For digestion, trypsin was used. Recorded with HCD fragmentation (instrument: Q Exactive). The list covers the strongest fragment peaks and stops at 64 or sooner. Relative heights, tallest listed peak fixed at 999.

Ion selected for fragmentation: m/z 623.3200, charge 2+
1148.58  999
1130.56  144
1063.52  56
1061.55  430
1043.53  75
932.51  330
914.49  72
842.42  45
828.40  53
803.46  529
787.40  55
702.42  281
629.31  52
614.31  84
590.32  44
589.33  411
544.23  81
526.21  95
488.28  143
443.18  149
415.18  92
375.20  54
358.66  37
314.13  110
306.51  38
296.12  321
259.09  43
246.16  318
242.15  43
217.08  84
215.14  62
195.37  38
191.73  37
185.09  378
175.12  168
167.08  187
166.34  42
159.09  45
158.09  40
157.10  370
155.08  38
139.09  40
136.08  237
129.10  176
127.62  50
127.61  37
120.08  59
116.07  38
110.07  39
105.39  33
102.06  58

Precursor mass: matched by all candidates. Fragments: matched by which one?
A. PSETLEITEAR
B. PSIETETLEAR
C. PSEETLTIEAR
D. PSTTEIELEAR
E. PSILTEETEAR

C, peptide PSEETLTIEAR. Count the b and y ions that match: 10 for A, 8 for B, 14 for C, 8 for D and 6 for E.

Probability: 0.99
Explained peaks: 1148.58 [y10] | 803.46 [y7] | 1061.55 [y9] | 589.33 [y5] | 185.09 [b2] | 157.10 [a2] | 932.51 [y8] | 296.12 [b3-H2O] | 246.16 [y2] | 702.42 [y6] | 167.08 [b2-H2O] | 175.12 [y1] | 443.18 [b4] | 1130.56 [y10-H2O] | 488.28 [y4] | 314.13 [b3] | 526.21 [b5-H2O] | 415.18 [a4] | 217.08 [internal SE] | 614.31 [p-H2O^2] | 544.23 [b5] | 1043.53 [y9-H2O] | 914.49 [y8-H2O] | 215.14 [internal TL] | 102.06 [Imm-E] | 375.20 [y3] | 259.09 [internal EE] | 158.09 [y1-NH3]